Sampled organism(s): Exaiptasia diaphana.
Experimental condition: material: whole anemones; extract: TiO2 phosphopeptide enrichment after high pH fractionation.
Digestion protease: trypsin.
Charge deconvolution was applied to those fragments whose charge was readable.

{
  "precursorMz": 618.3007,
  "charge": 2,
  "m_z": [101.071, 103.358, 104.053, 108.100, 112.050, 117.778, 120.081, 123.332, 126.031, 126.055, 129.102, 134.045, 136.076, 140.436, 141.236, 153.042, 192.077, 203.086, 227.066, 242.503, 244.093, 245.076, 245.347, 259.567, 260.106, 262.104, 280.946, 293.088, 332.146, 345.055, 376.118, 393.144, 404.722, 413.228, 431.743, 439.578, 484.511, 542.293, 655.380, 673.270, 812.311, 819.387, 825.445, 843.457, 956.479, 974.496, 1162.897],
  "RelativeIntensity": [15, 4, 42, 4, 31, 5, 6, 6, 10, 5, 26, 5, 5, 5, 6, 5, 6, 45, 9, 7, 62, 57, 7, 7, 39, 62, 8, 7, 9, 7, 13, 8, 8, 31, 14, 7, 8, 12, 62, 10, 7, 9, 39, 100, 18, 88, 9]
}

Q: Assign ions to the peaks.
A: Imm-Q = 101.071, Imm-M = 104.053, y1 = 134.045, y2-H2O = 244.093, y2-NH3 = 245.076, int MQ = 260.106, y2 = 262.104, y3-NH3 = 376.118, y3 = 393.144, b8-H2O(2+) = 413.228, b5 = 542.293, b6 = 655.380, b8-H2O = 825.445, b8 = 843.457, b9-H2O = 956.479, b9 = 974.496

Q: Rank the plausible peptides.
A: KLDGQISTMQD
Confidence: secure